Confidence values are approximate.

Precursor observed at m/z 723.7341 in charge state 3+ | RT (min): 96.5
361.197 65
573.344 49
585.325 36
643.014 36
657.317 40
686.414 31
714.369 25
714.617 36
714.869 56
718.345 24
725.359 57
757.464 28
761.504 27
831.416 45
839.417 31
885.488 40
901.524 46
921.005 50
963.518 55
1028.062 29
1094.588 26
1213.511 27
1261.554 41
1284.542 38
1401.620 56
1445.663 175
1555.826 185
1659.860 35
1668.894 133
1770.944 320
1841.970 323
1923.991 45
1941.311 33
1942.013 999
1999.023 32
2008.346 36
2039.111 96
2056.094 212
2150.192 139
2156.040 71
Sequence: no reliable match
Neutral mass: 2168.180 Da

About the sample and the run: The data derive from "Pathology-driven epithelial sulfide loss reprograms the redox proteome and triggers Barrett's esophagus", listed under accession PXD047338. Source species: Homo sapiens. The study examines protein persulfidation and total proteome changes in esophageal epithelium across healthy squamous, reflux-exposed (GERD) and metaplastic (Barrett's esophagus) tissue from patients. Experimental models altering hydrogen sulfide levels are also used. Digestion was done with trypsin. Instrument used: timsTOF Pro 2.